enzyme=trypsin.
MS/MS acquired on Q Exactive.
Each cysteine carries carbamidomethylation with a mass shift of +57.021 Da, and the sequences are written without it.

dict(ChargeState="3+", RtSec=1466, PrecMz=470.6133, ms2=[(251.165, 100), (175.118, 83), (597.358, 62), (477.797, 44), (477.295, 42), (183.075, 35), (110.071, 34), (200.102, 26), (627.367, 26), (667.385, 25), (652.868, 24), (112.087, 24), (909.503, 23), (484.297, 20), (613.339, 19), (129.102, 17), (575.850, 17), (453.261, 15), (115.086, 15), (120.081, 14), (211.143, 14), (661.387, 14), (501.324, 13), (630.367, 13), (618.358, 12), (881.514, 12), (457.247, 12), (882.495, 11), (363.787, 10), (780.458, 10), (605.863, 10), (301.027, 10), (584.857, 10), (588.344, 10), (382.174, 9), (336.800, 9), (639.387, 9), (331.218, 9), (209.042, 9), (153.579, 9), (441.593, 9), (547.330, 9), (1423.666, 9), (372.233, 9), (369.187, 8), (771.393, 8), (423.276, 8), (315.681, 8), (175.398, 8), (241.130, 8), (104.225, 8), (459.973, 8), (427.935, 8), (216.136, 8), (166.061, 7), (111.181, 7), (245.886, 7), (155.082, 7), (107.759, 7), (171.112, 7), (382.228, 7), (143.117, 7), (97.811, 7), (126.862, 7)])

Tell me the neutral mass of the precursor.
With 1.00728 as the proton mass, (m/z − 1.00728) × 3 = 1408.818 Da.

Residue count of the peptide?
12 amino acid residues.

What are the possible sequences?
{"AQTRPLIEGIRR": "very high"}

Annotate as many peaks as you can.
112.087	immonium R-NH3
143.117	internal GI-CO
171.112	internal GI
175.118	y1
183.075	b2-NH3
200.102	b2
211.143	internal PL
251.165	y4 2+
315.681	y5 2+
331.218	y2
372.233	y6 2+
382.228	b7-NH3 2+
457.247	b4
477.295	y8 2+
477.797	y8 2+ 13C
484.297	y4-NH3
501.324	y4
597.358	y10-NH3 2+
605.863	y10 2+
613.339	y5-NH3
618.358	b11 2+
630.367	y5
639.387	a6
661.387	y11-NH3 2+
667.385	b6
780.458	b7
881.514	a8
909.503	b8

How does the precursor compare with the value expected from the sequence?
Calc. m/z 470.6160, error -5.8 ppm.

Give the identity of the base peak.
The peak at m/z 251.165 is assigned to y4 2+, which represents the last 4 residues (GIRR), charge 2+.

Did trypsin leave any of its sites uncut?
Missed cleavage count: 1; located after R11.